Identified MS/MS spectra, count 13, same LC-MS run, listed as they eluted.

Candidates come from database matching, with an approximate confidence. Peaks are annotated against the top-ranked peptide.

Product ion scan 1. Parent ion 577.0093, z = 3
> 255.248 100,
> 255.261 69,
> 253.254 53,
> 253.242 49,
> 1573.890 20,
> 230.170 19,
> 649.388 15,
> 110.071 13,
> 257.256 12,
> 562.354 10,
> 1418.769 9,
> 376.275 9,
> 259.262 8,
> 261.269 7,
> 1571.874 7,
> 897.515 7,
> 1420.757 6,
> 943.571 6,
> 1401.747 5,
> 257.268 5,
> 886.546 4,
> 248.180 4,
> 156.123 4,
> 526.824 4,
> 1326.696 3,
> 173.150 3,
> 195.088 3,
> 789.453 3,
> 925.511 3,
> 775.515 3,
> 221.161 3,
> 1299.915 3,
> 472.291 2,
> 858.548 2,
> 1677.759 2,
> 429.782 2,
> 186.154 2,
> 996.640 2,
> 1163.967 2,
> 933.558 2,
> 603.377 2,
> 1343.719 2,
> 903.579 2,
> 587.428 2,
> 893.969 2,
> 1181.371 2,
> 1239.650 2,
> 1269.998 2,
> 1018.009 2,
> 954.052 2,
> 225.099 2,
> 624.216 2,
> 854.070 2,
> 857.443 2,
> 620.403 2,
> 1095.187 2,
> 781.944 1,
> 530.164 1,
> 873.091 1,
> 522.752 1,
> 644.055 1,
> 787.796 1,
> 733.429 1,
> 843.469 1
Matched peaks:
m/z 376.275: y1
m/z 562.354: y2
m/z 649.388: y3
m/z 843.469: y5
m/z 587.428: b1
m/z 886.546: b4
m/z 943.571: b5
m/z 472.291: b5 2+
m/z 110.071: imm. H
m/z 230.170: whole tag
Putative IDs:
1. [TMT6plex]-K[TMT6plex]GNQGHSWK[TMT6plex] (fairly confident, 90%)
Precursor error: +1.2 ppm
Share of listed intensity explained: 15%
Taxon: Mytilus galloprovincialis

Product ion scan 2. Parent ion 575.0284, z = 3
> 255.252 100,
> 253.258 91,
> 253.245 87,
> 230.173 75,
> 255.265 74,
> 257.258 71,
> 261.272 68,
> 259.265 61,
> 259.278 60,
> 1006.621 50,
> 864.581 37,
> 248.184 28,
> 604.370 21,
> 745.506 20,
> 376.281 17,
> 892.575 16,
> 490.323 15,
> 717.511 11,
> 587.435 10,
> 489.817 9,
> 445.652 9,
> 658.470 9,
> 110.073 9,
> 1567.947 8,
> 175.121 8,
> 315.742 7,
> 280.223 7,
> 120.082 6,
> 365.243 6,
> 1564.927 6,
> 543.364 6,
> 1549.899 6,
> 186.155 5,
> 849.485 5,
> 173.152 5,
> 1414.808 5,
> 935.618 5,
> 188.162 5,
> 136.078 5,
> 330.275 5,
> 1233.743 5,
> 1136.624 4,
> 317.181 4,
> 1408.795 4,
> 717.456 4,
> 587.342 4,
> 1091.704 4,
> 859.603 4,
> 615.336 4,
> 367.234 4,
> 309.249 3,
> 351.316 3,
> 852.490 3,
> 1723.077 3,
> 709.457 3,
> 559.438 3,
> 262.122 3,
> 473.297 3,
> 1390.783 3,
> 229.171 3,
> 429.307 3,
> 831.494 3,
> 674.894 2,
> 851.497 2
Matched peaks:
m/z 376.281: y1
m/z 490.323: y2
m/z 604.370: y3
m/z 717.456: y4
m/z 831.494: y5
m/z 1136.624: y8
m/z 587.435: b1
m/z 658.470: b2
m/z 745.506: b3
m/z 892.575: b4
m/z 1006.621: b5
m/z 1233.743: b7
m/z 473.297: y2-NH3
m/z 587.342: y3-NH3
m/z 559.438: a1
m/z 717.511: a3
m/z 864.581: a4
m/z 1723.077: p
m/z 120.082: imm. F
m/z 230.173: whole tag
Putative IDs:
1. [TMT6plex]-K[TMT6plex]ASFNINNK[TMT6plex] (fairly confident, 90%)
Precursor error: +13.7 ppm
Share of listed intensity explained: 28%
Taxon: Mytilus galloprovincialis

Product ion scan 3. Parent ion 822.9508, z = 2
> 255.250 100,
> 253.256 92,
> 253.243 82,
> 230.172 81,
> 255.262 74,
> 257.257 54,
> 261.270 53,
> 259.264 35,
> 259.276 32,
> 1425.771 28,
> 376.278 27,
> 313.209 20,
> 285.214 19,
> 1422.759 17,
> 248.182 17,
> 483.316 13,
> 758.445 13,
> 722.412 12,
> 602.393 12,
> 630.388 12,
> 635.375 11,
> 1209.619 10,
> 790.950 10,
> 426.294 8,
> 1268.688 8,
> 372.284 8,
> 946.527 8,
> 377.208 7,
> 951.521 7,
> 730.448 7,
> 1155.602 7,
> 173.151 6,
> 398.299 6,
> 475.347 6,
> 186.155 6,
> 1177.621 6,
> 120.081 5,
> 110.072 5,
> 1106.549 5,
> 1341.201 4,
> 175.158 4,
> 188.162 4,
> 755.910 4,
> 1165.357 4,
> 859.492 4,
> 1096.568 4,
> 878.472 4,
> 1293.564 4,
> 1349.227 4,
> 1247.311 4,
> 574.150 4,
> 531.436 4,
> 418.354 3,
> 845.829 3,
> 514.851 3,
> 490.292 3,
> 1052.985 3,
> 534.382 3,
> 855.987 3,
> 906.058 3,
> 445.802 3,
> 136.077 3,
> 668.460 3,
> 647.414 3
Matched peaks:
m/z 376.278: y1
m/z 475.347: y2
m/z 635.375: y3
m/z 722.412: y4
m/z 951.521: y6
m/z 1155.602: y8
m/z 1268.688: y9
m/z 377.208: b1
m/z 490.292: b2
m/z 426.294: b2-CH4SO
m/z 483.316: b3-CH4SO
m/z 630.388: b4-CH4SO
m/z 758.445: b5-CH4SO
m/z 859.492: b6-CH4SO
m/z 946.527: b7-CH4SO
m/z 790.950: p-CH4SO 2+
m/z 120.081: imm. F
m/z 230.172: whole tag
Putative IDs:
1. [TMT6plex]-M[Oxidation]LGFQTSC[Carbamidomethyl]VK[TMT6plex] (fairly confident, 90%)
Precursor error: +5.4 ppm
Share of listed intensity explained: 24%
Taxon: Mytilus galloprovincialis

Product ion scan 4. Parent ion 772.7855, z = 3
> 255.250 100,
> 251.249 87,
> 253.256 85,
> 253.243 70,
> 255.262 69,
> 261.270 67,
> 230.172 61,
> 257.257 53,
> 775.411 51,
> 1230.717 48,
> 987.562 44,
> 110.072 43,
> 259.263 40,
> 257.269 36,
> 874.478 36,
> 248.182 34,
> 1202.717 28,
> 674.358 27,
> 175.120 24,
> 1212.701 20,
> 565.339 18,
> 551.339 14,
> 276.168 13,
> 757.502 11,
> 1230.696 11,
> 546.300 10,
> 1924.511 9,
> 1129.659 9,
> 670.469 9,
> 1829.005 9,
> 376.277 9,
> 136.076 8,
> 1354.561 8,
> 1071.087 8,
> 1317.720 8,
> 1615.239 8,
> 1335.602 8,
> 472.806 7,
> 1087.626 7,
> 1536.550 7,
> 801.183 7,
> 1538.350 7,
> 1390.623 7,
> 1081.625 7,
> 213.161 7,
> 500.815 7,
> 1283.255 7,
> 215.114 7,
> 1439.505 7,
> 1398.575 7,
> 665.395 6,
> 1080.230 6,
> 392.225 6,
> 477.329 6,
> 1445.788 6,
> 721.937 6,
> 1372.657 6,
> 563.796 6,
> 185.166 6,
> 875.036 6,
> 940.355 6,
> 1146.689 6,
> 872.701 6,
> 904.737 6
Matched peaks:
m/z 175.120: y1
m/z 546.300: y6
m/z 674.358: y8
m/z 775.411: y9
m/z 874.478: y10
m/z 987.562: y11
m/z 500.815: b6 2+
m/z 1129.659: b7
m/z 565.339: b7 2+
m/z 1230.717: b8
m/z 665.395: b9 2+
m/z 721.937: b10 2+
m/z 215.114: y2-NH3
m/z 1212.701: b8-H2O
m/z 1202.717: a8
m/z 230.172: whole tag
Putative IDs:
1. [TMT6plex]-AK[TMT6plex]DVAGETVLVTGAGSGIGR (fairly confident, 90%)
Precursor error: +5.7 ppm
Share of listed intensity explained: 29%
Taxon: Mytilus galloprovincialis

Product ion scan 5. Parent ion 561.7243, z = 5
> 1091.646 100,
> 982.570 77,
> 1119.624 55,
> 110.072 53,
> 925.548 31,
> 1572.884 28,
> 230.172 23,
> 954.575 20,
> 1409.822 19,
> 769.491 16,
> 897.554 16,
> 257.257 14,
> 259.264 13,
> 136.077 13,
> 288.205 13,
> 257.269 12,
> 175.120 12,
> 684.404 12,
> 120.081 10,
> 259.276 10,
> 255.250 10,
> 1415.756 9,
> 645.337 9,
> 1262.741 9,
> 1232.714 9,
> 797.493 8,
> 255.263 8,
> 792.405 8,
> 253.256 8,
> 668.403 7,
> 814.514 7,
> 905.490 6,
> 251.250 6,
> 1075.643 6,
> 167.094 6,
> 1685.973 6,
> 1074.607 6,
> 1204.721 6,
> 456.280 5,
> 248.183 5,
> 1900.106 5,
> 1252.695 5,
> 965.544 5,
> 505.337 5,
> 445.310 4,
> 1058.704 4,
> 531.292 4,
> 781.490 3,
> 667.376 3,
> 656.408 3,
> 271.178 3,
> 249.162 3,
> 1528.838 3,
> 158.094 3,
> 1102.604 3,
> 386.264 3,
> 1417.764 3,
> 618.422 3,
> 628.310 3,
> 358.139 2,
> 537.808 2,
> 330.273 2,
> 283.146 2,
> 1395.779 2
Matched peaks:
m/z 175.120: y1
m/z 288.205: y2
m/z 531.292: y4
m/z 645.337: y5
m/z 792.405: y6
m/z 905.490: y7
m/z 1262.741: y8
m/z 1409.822: y9
m/z 1572.884: y10
m/z 1685.973: y11
m/z 684.404: b4
m/z 797.493: b5
m/z 925.548: b6
m/z 982.570: b7
m/z 1119.624: b8
m/z 1232.714: b9
m/z 1395.779: b10
m/z 1900.106: b12
m/z 158.094: y1-NH3
m/z 271.178: y2-NH3
m/z 628.310: y5-NH3
m/z 456.280: b2-NH3
m/z 667.376: b4-NH3
m/z 965.544: b7-NH3
m/z 1102.604: b8-NH3
m/z 445.310: a2
m/z 656.408: a4
m/z 769.491: a5
m/z 897.554: a6
m/z 954.575: a7
m/z 1204.721: a9
m/z 358.139: int NNE
m/z 505.337: int FK[TMT6plex]
m/z 618.422: int FK[TMT6plex]L
m/z 668.403: int YFK[TMT6plex]
m/z 781.490: int IYFK[TMT6plex]
m/z 110.072: imm. H
m/z 120.081: imm. F
m/z 136.077: imm. Y
m/z 230.172: whole tag
Putative IDs:
1. [TMT6plex]-RSPNLQGHIYFK[TMT6plex]LFNNEIR (confident, 99%)
Precursor error: +7.1 ppm
Share of listed intensity explained: 68%
Taxon: Mytilus galloprovincialis

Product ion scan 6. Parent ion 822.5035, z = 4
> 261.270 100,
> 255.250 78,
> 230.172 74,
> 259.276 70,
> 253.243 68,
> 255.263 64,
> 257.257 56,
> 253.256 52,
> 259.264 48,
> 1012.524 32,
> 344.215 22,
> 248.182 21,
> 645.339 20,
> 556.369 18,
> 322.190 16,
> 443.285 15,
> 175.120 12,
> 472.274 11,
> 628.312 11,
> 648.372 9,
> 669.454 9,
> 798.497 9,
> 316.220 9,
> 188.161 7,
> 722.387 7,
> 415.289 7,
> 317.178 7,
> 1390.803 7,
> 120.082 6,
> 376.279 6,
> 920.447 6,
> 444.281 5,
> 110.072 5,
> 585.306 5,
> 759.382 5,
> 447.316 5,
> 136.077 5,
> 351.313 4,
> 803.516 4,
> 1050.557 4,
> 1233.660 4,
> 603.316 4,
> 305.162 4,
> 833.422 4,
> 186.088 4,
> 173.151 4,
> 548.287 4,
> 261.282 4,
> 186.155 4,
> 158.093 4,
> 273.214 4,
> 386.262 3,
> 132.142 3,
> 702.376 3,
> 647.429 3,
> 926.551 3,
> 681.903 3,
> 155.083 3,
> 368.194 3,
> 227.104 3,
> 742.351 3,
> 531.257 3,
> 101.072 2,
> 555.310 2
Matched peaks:
m/z 376.279: y1
m/z 447.316: y2
m/z 647.429: y4
m/z 803.516: y6
m/z 344.215: b1
m/z 443.285: b2
m/z 556.369: b3
m/z 669.454: b4
m/z 798.497: b5
m/z 926.551: b6
m/z 316.220: a1
m/z 415.289: a2
m/z 101.072: imm. Q
m/z 230.172: whole tag
Putative IDs:
1. [TMT6plex]-NVIIEQSWGSPK[TMT6plex]ITK[TMT6plex]DGVTVAK[TMT6plex] (fairly confident, 90%)
Precursor error: +11.5 ppm
Share of listed intensity explained: 19%
Taxon: Mytilus galloprovincialis

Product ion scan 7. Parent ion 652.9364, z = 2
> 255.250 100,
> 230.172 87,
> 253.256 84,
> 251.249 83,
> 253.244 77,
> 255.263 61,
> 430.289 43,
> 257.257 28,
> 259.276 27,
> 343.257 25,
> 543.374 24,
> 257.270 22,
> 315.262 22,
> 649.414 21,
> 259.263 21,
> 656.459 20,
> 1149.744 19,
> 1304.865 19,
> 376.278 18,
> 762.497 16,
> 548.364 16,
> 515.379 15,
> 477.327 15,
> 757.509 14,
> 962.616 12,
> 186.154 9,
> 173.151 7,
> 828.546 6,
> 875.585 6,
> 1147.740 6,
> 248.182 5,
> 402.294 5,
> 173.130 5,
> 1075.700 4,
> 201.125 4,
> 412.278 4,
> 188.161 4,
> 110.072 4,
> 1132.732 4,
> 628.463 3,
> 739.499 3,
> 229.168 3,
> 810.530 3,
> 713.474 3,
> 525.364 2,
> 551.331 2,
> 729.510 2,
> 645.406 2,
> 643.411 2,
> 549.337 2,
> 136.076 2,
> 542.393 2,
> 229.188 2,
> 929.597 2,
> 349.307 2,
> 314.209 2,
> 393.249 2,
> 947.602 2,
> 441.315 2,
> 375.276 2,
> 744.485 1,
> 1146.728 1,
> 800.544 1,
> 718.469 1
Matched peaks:
m/z 376.278: y1
m/z 477.327: y2
m/z 548.364: y3
m/z 649.414: y4
m/z 762.497: y5
m/z 875.585: y6
m/z 962.616: y7
m/z 343.257: b1
m/z 430.289: b2
m/z 543.374: b3
m/z 656.459: b4
m/z 757.509: b5
m/z 828.546: b6
m/z 929.597: b7
m/z 744.485: y5-H2O
m/z 412.278: b2-H2O
m/z 525.364: b3-H2O
m/z 739.499: b5-H2O
m/z 810.530: b6-H2O
m/z 315.262: a1
m/z 402.294: a2
m/z 515.379: a3
m/z 628.463: a4
m/z 729.510: a5
m/z 1304.865: p
m/z 314.209: int SIL
m/z 230.172: whole tag
Putative IDs:
1. [TMT6plex]-LSILTATK[TMT6plex] (confident, 99%)
Precursor error: +7.8 ppm
Share of listed intensity explained: 40%
Taxon: Mytilus galloprovincialis

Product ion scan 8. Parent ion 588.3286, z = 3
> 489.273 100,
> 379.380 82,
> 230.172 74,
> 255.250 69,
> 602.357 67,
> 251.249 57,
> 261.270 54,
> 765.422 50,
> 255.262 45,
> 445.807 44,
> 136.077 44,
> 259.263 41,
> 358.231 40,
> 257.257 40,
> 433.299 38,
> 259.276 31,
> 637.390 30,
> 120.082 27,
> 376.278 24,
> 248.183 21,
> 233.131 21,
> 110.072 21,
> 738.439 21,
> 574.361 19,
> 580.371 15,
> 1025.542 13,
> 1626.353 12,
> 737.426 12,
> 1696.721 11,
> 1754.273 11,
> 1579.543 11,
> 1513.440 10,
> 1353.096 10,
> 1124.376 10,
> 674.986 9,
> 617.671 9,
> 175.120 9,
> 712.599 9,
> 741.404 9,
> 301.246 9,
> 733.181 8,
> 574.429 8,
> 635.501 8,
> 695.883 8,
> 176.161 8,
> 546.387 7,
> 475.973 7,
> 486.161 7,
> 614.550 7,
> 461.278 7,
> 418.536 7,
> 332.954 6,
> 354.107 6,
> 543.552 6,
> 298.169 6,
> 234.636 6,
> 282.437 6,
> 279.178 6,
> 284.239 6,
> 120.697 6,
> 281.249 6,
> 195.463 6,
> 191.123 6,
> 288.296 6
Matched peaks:
m/z 376.278: y1
m/z 433.299: y2
m/z 580.371: y3
m/z 637.390: y4
m/z 738.439: y5
m/z 358.231: b1
m/z 489.273: b2
m/z 602.357: b3
m/z 765.422: b4
m/z 1025.542: b6
m/z 461.278: a2
m/z 574.361: a3
m/z 737.426: a4
m/z 120.082: imm. F
m/z 136.077: imm. Y
m/z 230.172: whole tag
Putative IDs:
1. [TMT6plex]-QMIYPYTGFGK[TMT6plex] (confident, 99%)
Precursor error: +6.2 ppm
Share of listed intensity explained: 42%
Taxon: Mytilus galloprovincialis

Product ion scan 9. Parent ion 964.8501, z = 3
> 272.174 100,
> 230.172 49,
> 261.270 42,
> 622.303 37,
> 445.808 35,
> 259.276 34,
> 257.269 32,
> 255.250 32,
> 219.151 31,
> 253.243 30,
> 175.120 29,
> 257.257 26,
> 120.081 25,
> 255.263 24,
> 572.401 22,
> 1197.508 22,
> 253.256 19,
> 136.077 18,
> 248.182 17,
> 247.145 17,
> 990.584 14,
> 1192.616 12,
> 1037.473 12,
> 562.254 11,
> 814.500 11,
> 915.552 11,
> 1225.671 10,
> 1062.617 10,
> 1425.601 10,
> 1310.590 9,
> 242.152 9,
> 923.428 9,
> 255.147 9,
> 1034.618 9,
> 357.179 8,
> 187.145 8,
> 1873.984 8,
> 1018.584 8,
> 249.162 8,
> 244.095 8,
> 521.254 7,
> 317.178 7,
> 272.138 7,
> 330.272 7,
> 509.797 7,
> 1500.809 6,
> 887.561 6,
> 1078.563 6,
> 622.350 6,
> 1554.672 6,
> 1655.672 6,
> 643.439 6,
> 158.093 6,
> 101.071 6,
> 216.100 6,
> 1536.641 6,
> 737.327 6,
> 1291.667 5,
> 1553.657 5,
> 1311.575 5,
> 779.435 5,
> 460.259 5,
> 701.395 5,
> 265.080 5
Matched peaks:
m/z 175.120: y1
m/z 779.435: y7
m/z 1078.563: y10
m/z 1192.616: y11
m/z 1291.667: y12
m/z 562.254: b3
m/z 460.259: b4 2+
m/z 1018.584: b5
m/z 509.797: b5 2+
m/z 622.350: b8 2+
m/z 1500.809: b10
m/z 158.093: y1-NH3
m/z 1225.671: b8-H2O
m/z 990.584: a5
m/z 101.071: imm. Q
m/z 120.081: imm. F
m/z 230.172: whole tag
Putative IDs:
1. [TMT6plex]-GC[Carbamidomethyl]DK[TMT6plex]VPGAWATVNGQNVTLFGSR (fairly confident, 90%)
Precursor error: +5.8 ppm
Share of listed intensity explained: 22%
Taxon: Mytilus galloprovincialis

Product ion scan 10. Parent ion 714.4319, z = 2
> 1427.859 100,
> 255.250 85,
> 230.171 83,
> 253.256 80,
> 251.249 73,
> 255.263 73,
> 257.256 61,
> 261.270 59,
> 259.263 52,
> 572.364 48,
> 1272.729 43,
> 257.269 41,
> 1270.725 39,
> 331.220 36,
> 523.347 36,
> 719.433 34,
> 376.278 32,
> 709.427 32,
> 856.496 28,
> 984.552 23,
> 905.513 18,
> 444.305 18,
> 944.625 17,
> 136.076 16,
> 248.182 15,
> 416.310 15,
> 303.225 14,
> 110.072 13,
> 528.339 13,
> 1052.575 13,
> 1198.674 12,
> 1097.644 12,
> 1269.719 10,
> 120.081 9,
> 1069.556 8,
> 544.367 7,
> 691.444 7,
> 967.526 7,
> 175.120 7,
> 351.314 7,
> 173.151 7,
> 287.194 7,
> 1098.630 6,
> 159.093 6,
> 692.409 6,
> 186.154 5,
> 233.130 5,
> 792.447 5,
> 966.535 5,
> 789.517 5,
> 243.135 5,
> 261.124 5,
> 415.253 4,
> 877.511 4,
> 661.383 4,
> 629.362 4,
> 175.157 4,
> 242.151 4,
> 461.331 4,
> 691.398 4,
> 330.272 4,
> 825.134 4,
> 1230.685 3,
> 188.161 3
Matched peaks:
m/z 376.278: y1
m/z 523.347: y2
m/z 709.427: y3
m/z 856.496: y4
m/z 984.552: y5
m/z 1097.644: y6
m/z 331.220: b1
m/z 444.305: b2
m/z 572.364: b3
m/z 719.433: b4
m/z 905.513: b5
m/z 1052.575: b6
m/z 967.526: y5-NH3
m/z 303.225: a1
m/z 416.310: a2
m/z 544.367: a3
m/z 1427.859: p
m/z 120.081: imm. F
m/z 159.093: imm. W
m/z 230.171: whole tag
Putative IDs:
1. [TMT6plex]-TIQFWFK[TMT6plex] (confident, 99%)
Precursor error: +8.0 ppm
Share of listed intensity explained: 41%
Taxon: Mytilus galloprovincialis

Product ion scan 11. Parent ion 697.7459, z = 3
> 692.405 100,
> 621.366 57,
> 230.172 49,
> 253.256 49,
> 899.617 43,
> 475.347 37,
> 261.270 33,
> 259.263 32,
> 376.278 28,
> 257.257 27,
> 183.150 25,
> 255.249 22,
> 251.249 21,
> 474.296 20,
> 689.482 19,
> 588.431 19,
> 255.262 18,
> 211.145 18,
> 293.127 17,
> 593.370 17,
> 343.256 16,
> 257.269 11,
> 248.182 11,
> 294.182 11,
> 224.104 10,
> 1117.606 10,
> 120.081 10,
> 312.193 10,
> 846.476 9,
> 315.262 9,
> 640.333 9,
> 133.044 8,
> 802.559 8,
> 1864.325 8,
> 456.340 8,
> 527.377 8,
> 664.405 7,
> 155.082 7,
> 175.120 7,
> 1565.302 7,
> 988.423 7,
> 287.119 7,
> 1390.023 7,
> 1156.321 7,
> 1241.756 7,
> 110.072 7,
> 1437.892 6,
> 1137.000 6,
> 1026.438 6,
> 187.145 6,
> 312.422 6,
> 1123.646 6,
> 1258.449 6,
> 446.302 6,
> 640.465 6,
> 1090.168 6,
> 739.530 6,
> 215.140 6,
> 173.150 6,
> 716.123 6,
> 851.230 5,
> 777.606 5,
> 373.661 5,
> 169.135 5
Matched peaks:
m/z 376.278: y1
m/z 475.347: y2
m/z 588.431: y3
m/z 689.482: y4
m/z 802.559: y5
m/z 899.617: y6
m/z 343.256: b1
m/z 474.296: b2
m/z 621.366: b3
m/z 692.405: b4
m/z 846.476: b6
m/z 315.262: a1
m/z 446.302: a2
m/z 593.370: a3
m/z 664.405: a4
m/z 155.082: int PG
m/z 183.150: int PL-CO
m/z 187.145: int LT-CO
m/z 211.145: int PL
m/z 215.140: int LT
m/z 294.182: int PLT-H2O
m/z 312.193: int PLT
m/z 120.081: imm. F
m/z 133.044: imm. C(cam)
m/z 230.172: whole tag
Putative IDs:
1. [TMT6plex]-IMFAPGC[Carbamidomethyl]SVPLTLVK[TMT6plex] (confident, 99%)
Precursor error: +5.8 ppm
Share of listed intensity explained: 55%
Taxon: Mytilus galloprovincialis

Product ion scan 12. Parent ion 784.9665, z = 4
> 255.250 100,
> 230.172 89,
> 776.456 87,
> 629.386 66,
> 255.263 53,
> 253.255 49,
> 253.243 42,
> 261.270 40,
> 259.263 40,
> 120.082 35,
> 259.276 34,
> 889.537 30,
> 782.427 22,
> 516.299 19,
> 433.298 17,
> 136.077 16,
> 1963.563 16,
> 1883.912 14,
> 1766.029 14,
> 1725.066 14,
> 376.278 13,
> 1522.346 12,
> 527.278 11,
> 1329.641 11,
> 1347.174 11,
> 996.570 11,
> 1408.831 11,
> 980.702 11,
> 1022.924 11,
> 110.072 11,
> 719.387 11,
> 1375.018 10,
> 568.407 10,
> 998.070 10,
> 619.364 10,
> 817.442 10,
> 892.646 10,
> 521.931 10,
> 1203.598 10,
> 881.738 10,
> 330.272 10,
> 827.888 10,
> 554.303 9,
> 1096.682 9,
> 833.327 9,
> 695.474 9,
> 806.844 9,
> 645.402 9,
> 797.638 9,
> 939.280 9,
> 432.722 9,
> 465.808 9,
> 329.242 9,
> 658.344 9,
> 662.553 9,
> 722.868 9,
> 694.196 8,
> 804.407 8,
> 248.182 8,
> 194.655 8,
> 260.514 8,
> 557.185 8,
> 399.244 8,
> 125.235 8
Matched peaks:
m/z 376.278: y1
m/z 433.298: y2
m/z 619.364: y4
m/z 782.427: y5
m/z 996.570: y7
m/z 329.242: b1
m/z 629.386: b4
m/z 776.456: b5
m/z 889.537: b6
m/z 568.407: int K[TMT6plex]PI
m/z 120.082: imm. F
m/z 136.077: imm. Y
m/z 230.172: whole tag
Putative IDs:
1. [TMT6plex]-VVSNFILQSLQDK[TMT6plex]PITIYGEGK[TMT6plex] (fairly confident, 90%)
Precursor error: +6.9 ppm
Share of listed intensity explained: 34%

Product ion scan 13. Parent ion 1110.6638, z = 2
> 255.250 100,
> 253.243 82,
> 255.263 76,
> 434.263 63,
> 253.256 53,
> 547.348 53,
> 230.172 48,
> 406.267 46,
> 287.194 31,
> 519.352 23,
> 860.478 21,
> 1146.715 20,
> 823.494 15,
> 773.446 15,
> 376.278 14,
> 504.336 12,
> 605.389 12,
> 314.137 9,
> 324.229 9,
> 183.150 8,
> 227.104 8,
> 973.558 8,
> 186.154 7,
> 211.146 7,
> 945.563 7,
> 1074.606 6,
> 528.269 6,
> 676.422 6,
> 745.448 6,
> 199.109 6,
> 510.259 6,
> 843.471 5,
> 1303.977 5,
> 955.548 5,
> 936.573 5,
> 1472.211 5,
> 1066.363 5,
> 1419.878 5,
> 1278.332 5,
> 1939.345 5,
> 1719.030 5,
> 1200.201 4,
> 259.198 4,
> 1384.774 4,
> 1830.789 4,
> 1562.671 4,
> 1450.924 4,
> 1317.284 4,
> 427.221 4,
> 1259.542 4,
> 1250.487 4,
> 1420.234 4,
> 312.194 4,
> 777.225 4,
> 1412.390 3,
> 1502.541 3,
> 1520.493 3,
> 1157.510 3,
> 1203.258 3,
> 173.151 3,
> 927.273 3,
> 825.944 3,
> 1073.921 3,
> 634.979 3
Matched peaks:
m/z 376.278: y1
m/z 504.336: y2
m/z 605.389: y3
m/z 676.422: y4
m/z 823.494: y5
m/z 936.573: y6
m/z 1146.715: y8
m/z 287.194: b1
m/z 434.263: b2
m/z 547.348: b3
m/z 773.446: b5
m/z 860.478: b6
m/z 973.558: b7
m/z 1074.606: b8
m/z 955.548: b7-H2O
m/z 259.198: a1
m/z 406.267: a2
m/z 519.352: a3
m/z 745.448: a5
m/z 945.563: a7
m/z 312.194: int LTP
m/z 314.137: int PES
m/z 324.229: int PLL
m/z 427.221: int LPES
m/z 528.269: int PESLT
m/z 230.172: whole tag
Putative IDs:
1. [TMT6plex]-GFLPESLTPLLFATQK[TMT6plex] (confident, 99%)
Precursor error: +7.2 ppm
Share of listed intensity explained: 49%
Taxon: Mytilus galloprovincialis

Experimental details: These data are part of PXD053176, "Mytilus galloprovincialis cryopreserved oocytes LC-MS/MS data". organism=Mytilus galloprovincialis. Recorded for this sample: material: oocytes; multiplexed conditions: seawater control, DMSO 1.5 M, ethylene glycol 1.5 M, each cryoprotectant with flash freezing or monitored slow freezing; fraction: 8. Protein cleavage by trypsin. Source instrument: LTQ Orbitrap Elite.